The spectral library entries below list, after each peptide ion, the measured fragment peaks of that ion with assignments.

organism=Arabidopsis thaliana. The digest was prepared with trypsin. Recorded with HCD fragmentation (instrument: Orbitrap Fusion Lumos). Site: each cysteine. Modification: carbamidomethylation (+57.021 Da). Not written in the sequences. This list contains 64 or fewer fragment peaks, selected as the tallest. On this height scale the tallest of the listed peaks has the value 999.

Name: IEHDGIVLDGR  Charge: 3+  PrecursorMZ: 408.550
110.071 126 Imm-H
120.081 37
129.102 53
130.086 50
130.097 54
136.075 67
147.113 138
158.092 113 y1-NH3
175.119 164 y1
185.164 107
199.180 164
201.123 89
202.082 40
215.114 74 y2-NH3
220.134 71
227.175 75
229.002 86
232.140 999 y2
238.144 78
244.167 37
249.098 52 int(EH-H2O)
253.093 132 int(HD)
260.197 65
267.109 67 int(EH)
271.028 66
279.168 56
303.227 54
305.187 91
310.115 105 int(HDG)
310.658 38
312.129 47
319.169 159
323.197 77
327.140 44
330.142 76 y3-NH3
347.168 683 y3
347.255 68
364.123 38
373.281 63
380.194 93 b3
381.179 45
382.137 41 int(EHD)
390.240 303
395.206 100
399.185 55
423.201 85 int(HDGI)
439.158 116 int(EHDG)
443.229 50 y4-NH3
460.253 757 y4
467.155 123
474.270 46
495.221 51 b4
506.234 60
524.248 113 a5
552.243 439 b5
559.322 258 y5
615.414 61
637.332 183 a6
651.312 55
665.329 365 b6
716.394 39
729.430 43 y7
764.397 41 b7
844.471 46
ID confidence: 99%

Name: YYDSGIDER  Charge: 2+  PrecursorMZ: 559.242
112.088 36 Imm-R-NH3
120.080 52
129.102 58
136.064 36
136.075 999 Imm-Y
147.113 40
169.353 33
171.844 34
175.119 153 y1
178.315 70
201.125 49
246.182 39
299.140 513 a2
304.162 279 y2
327.135 58 b2
419.188 78 y3
442.163 67 b3
540.356 44
541.265 50
541.354 64
589.294 87 y5
676.329 377 y6
773.347 70 y7-H2O
791.355 775 y7
954.417 285 y8
ID confidence: 99%

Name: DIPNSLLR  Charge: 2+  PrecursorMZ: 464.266
120.080 41
129.102 15
147.067 12
147.113 15
149.044 70
151.041 23
151.891 13
166.095 13
167.056 32
175.118 20 y1
178.338 48
185.164 44
199.180 23
201.123 210 a2
212.102 21
223.063 45
225.040 24
229.117 24 b2
269.165 14
288.141 14
297.632 13
299.131 15
341.017 35
341.701 27 y6-NH3^2
343.016 137
344.993 29
350.211 114 y6^2
357.067 20
359.028 198
361.026 999
401.288 16 y3
429.088 43
431.087 567
447.119 67
488.318 66 y4
579.991 16
585.338 24 y5-NH3
600.347 19
601.352 35
602.362 149 y5
699.414 209 y6
699.547 18
713.431 28
714.432 50
827.522 21
ID confidence: 99%

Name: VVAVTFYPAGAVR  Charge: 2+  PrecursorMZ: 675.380
111.589 81
120.081 167 Imm-F
136.075 302 Imm-Y
143.118 357 int(VA-CO)
147.112 94
159.091 242
162.964 95
171.112 363 int(VA)
171.149 417 a2
173.127 100
175.118 174 y1
178.342 411
193.978 99
199.144 615 b2
201.122 162 int(VT)
210.026 261
235.145 196
240.041 110
263.143 131
270.181 999 b3
334.177 229
354.826 118
393.893 125
403.232 146
463.998 504
570.339 374 y6
576.318 152 y11^2
647.354 566
678.342 292
733.402 458 y7
734.385 644
847.466 361
880.470 598 y8
918.506 494
981.519 907 y9
1080.585 297 y10
1081.575 649
1151.616 462 y11
1152.638 166
ID confidence: 99%